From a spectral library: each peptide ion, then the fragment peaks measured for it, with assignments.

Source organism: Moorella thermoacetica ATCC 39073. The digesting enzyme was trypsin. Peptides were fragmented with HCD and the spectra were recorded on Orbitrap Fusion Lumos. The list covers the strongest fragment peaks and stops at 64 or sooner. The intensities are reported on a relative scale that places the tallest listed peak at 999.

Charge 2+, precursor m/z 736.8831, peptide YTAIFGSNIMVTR
113.833	28	?
120.081	48	F immonium
129.103	15	?
136.076	125	Y immonium
157.134	76	internal AI-CO
173.093	24	internal TA
175.119	65	y1
178.236	16	?
178.256	27	?
185.128	17	internal AI
192.102	79	?
221.091	12	?
227.101	14	?
230.081	31	?
233.165	25	internal IF-CO
237.124	110	a2
242.150	13	?
247.108	349	b2-H2O
259.140	14	y2-NH3
261.159	14	internal IF
265.119	82	b2
276.167	38	y2
286.176	29	internal TAI
292.130	15	internal FGS
318.145	470	b3-H2O
336.156	101	b3
375.235	35	y3
394.175	24	?
412.188	14	?
421.245	75	a4
438.202	14	?
449.240	22	b4
465.214	25	?
491.261	12	?
506.277	72	y4
512.765	12	y9^2
519.255	18	?
559.285	13	?
603.292	47	?
619.363	30	y5
654.361	14	?
716.374	16	y6-NH3
721.362	19	?
727.363	13	?
727.860	17	?
733.405	47	y6
820.436	100	y7
859.443	23	y8-H2O
863.443	14	?
869.439	23	?
872.520	18	?
877.457	584	y8
933.421	24	?
976.500	16	?
1006.517	27	y9-H2O
1024.525	999	y9
1039.517	28	?
1103.522	19	?
1116.591	15	?
1117.567	16	?
1137.610	200	y10
1140.572	16	?
1208.647	242	y11
1309.688	23	y12
Confidence: 99%

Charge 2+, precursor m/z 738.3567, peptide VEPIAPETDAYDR
110.071	55	?
129.102	50	?
130.086	34	?
136.075	53	Y immonium
143.118	21	?
147.112	62	?
169.097	21	internal AP
171.113	26	?
173.128	24	?
175.119	265	y1
178.248	209	?
183.112	24	?
183.149	468	internal PI-CO
184.062	26	?
185.128	28	internal IA
199.108	26	internal EP-CO
201.123	149	a2
204.134	27	?
211.144	313	internal PI
215.138	28	?
227.103	45	internal EP
229.118	138	b2
230.114	21	?
249.160	37	?
273.121	25	y2-NH3
282.181	303	internal PIA
284.121	26	?
290.147	44	y2
294.182	33	?
326.172	50	b3
387.190	43	?
393.215	37	?
443.176	29	internal PETD
453.213	26	y3
460.251	32	?
461.255	37	?
474.713	27	y8-H2O^2
483.712	162	y8^2
510.297	27	b5
519.228	95	y9^2
521.251	37	?
524.247	302	y4
624.299	98	y11^2
631.273	22	?
639.277	62	y5
647.310	22	?
717.359	52	?
718.357	58	?
720.358	36	?
729.325	52	?
740.324	114	y6
851.355	28	y7-H2O
869.363	55	y7
870.508	34	?
904.426	54	?
905.434	60	?
906.426	46	?
907.417	24	?
966.415	999	y8
1019.452	28	y9-H2O
1037.454	505	y9
1100.505	29	?
1150.538	69	y10
1247.599	212	y11
Confidence: 99%

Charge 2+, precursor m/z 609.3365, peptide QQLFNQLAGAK
120.081	38	F immonium
129.066	33	?
129.103	39	y1-H2O
136.076	525	?
143.118	77	?
147.113	51	y1
158.093	31	?
171.113	44	?
175.119	123	?
184.072	93	?
185.056	43	?
186.124	38	?
202.083	159	?
212.067	33	?
221.128	30	?
230.077	447	?
239.114	62	b2-H2O
240.098	105	b2-NH3
248.161	70	?
249.124	48	?
249.160	85	?
251.102	40	?
257.125	33	b2
272.136	41	?
275.171	74	y3
277.155	58	?
279.097	29	?
325.187	34	?
334.104	60	?
346.210	93	y4
348.119	45	?
353.182	80	b3-NH3
359.169	44	?
361.245	37	?
365.144	35	?
375.131	49	?
376.116	89	?
376.195	84	?
393.141	642	?
447.232	169	?
459.293	52	y5
506.225	33	?
530.267	31	?
531.255	35	?
548.280	484	?
587.355	31	y6
591.821	40	?
600.331	224	p-H2O^2
693.333	73	?
694.322	72	?
700.414	58	?
701.396	158	y7
711.343	999	?
741.372	39	b6-H2O
824.427	526	?
848.464	182	y8
863.474	31	?
920.497	41	?
961.546	127	y9
977.518	104	?
987.491	260	?
990.475	31	?
1048.547	78	?
1112.506	51	?
Confidence: 99%

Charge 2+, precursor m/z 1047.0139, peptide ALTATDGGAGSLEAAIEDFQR
110.072	460	?
120.081	236	F immonium
129.102	184	?
136.076	141	?
157.134	137	a2
175.119	370	y1
178.250	728	?
185.129	119	b2
212.104	280	?
215.140	94	?
221.104	265	?
226.118	98	?
243.134	104	?
249.099	582	?
266.126	101	?
266.160	105	?
268.166	151	b3-H2O
359.174	157	?
377.157	820	?
448.232	98	?
450.245	184	y3
476.223	270	?
478.239	116	?
506.241	125	?
545.251	118	?
562.282	223	?
563.272	202	?
565.271	111	y4
608.289	104	?
694.323	119	y5
740.340	137	?
749.368	152	?
820.357	92	?
858.522	95	?
878.432	141	y7
921.421	105	?
944.419	95	?
949.472	186	y8
962.435	914	?
963.439	999	?
980.446	101	?
1018.056	180	?
1050.507	98	?
1077.483	179	?
1078.500	352	y9
1165.543	124	?
1183.533	263	?
1191.575	185	?
1214.544	106	?
1215.550	134	?
1253.731	93	?
1258.574	123	?
1266.576	127	?
1278.622	130	y11
1327.605	97	?
1335.646	266	y12
1394.663	134	?
1406.693	116	y13
1520.740	190	y15
1596.733	247	?
1635.756	119	y16
1692.841	91	?
1809.868	112	?
1810.865	167	?
Confidence: 99%

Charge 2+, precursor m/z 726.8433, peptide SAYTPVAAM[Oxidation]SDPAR
110.071	51	?
129.102	97	?
130.086	79	?
131.081	109	a2
136.076	824	Y immonium
147.113	127	?
159.077	113	b2
169.133	183	internal PV-CO
171.112	35	internal VA
175.119	158	y1
178.234	54	?
178.253	214	?
183.149	42	?
185.164	67	?
197.128	145	internal PV
199.108	43	internal TP
237.124	131	internal YT-CO
246.182	49	?
247.107	51	internal YT-H2O
255.134	53	?
265.118	256	internal YT
268.165	92	internal PVA
277.118	79	?
298.176	50	internal TPV
322.139	228	b3
325.196	47	y3-H2O
326.182	63	y3-NH3
336.156	44	internal AYT
343.209	845	y3
347.230	41	?
377.181	39	?
384.177	131	?
405.177	89	b4-H2O
423.187	137	b4
480.271	32	?
483.753	45	y10-CH4SO^2
515.754	228	y10^2
545.269	47	y5
553.239	41	?
618.274	34	?
619.281	36	?
624.299	39	?
628.301	75	y6-CH4SO
638.804	50	y12-H2O^2
646.257	115	?
688.296	49	?
692.301	107	y6
699.339	125	y7-CH4SO
704.343	37	?
717.349	34	?
717.838	62	p-H2O^2
763.344	212	y7
770.378	271	y8-CH4SO
771.372	47	?
834.377	404	y8
869.447	78	y9-CH4SO
933.448	108	y9
939.474	52	?
949.469	37	?
966.501	999	y10-CH4SO
1023.520	46	?
1030.499	874	y10
1067.553	121	y11-CH4SO
1131.547	126	y11
Confidence: 99%

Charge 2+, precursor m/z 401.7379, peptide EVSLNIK
110.072	112	?
120.081	27	?
127.087	48	?
129.103	107	y1-H2O
130.069	28	?
130.087	80	y1-NH3
138.092	50	?
143.118	77	?
147.113	213	y1
155.118	57	?
156.102	36	?
157.134	41	?
171.113	49	?
173.129	270	?
175.091	75	?
175.119	174	?
178.244	54	?
183.113	999	?
183.149	99	?
185.129	30	?
187.144	415	?
200.105	42	?
200.139	178	?
201.124	497	a2
203.085	40	?
209.104	54	?
211.108	93	b2-H2O
211.143	44	?
215.139	67	?
217.136	51	?
227.103	55	?
228.134	117	?
229.118	32	b2
243.155	37	?
260.107	35	?
260.197	188	y2
262.130	49	?
280.141	100	?
288.203	30	?
298.140	63	b3-H2O
307.188	33	?
315.167	358	internal SLN
326.171	46	?
331.144	49	?
351.212	28	?
357.213	127	y3-NH3
365.219	61	?
371.676	428	?
372.170	202	?
374.240	386	y3
379.211	39	?
383.230	32	?
387.271	71	?
392.689	40	?
418.997	45	?
428.252	52	internal SLNI
462.286	61	?
487.325	206	y4
516.315	52	?
556.341	31	y5-H2O
558.224	30	?
574.357	805	y5
587.352	123	?
613.368	187	?
Confidence: 99%